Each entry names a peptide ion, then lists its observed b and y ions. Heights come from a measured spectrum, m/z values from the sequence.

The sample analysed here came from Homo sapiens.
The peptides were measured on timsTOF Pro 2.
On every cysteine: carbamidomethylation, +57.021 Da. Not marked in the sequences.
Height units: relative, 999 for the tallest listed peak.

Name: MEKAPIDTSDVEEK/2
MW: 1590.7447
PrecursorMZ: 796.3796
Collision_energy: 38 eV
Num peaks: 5
670.359 968 b6
785.386 989 b7
807.373 721 y7
1088.493 556 b10
1132.537 999 y10

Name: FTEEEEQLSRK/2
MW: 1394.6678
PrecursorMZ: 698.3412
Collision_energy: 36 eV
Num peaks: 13
303.214 557 y2
390.246 999 y3
503.330 720 y4
507.209 243 b4
631.389 392 y5
636.251 685 b5
760.431 892 y6
889.474 685 y7
893.352 528 b7
1018.516 742 y8
1147.559 500 y9
1248.607 628 y10
1249.570 271 b10

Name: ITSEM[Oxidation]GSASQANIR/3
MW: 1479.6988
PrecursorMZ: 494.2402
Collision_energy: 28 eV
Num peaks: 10
402.246 429 y3
452.236 412 y9^2+
633.791 910 y12^2+
684.315 999 y13^2+
722.303 228 b7
759.411 637 y7
903.464 307 y9
1008.430 86 b10
1193.510 96 b12
1266.574 264 y12

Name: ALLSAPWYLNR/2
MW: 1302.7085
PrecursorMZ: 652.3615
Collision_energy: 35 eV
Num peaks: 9
298.213 394 b3
385.245 451 b4
402.246 468 y3
565.309 782 y4
751.389 223 y5
848.441 999 y6
919.478 531 y7
1006.510 474 y8
1119.595 400 y9

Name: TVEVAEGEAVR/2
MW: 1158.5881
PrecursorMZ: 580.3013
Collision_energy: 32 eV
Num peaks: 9
274.187 307 y2
330.166 538 b3
345.224 458 y3
429.234 814 b4
531.289 963 y5
660.331 369 y6
731.368 538 y7
830.437 880 y8
959.479 999 y9